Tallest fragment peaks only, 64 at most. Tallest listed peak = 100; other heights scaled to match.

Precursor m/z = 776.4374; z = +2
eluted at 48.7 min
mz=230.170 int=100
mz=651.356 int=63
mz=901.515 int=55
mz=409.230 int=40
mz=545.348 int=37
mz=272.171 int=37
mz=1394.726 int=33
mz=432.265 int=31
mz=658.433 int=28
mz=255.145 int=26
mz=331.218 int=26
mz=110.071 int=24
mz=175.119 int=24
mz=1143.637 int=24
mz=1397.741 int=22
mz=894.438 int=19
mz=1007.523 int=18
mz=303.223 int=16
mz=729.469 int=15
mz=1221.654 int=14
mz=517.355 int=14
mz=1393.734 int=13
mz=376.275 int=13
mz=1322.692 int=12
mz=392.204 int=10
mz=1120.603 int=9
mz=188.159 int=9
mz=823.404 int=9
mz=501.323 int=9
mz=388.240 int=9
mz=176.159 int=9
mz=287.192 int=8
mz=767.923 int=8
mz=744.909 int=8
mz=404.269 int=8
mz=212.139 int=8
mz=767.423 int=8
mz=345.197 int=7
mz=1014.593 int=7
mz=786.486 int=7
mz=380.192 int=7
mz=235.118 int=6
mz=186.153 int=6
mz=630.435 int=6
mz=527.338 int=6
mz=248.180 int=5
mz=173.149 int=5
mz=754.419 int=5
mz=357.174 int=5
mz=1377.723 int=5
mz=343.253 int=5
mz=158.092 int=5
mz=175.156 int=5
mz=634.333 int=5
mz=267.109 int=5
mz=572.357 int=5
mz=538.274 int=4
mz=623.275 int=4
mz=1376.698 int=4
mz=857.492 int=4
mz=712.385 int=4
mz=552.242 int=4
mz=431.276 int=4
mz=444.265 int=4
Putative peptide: (+229.16)-TTLLAGDIEHPR - 0.99
Modified residues: a TMT 6/10/11-plex tag on the N-terminus; Formula: C65[13C]4H115N18[15N]O21; Calculated monoisotopic mass: 1550.8619 Da; Precursor mass error: -1.1 ppm; Backbone bonds with an ion: 11 of 11; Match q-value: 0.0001; Order taken from the database: none
Peak annotations: 230.170 = whole tag | 651.356 = y5+ | 901.515 = b7+ | 409.230 = y3+ | 545.348 = b3+ | 272.171 = y2+ | 432.265 = b2+ | 658.433 = b4+ | 255.145 = y2-NH3+ | 331.218 = b1+ | 110.071 = H immonium | 175.119 = y1+ | 1143.637 = b9+ | 894.438 = y8+ | 1007.523 = y9+ | 303.223 = a1+ | 729.469 = b5+ | 1221.654 = y11+ | 517.355 = a3+ | 392.204 = y3-NH3+ | 1120.603 = y10+ | 823.404 = y7+ | 767.923 = parent-NH3++ | 404.269 = a2+ | 1014.593 = b8+ | 786.486 = b6+ | 380.192 = int(IEH) | 235.118 = int(HP) | 630.435 = a4+ | 527.338 = b3-H2O+ | 357.174 = int(LAGD) | 158.092 = y1-NH3+ | 634.333 = y5-NH3+ | 267.109 = int(EH) | 538.274 = y4+

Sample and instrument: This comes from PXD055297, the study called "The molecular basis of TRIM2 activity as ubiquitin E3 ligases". Organisms in this study: Homo sapiens and Mus musculus. Sample conditions: method: TMT isobaric labelling, high pH reversed-phase fractionation, nanoLC-MS/MS DDA; fraction: fraction 11. Cleavage enzyme: trypsin. Fragmentation technique: HCD.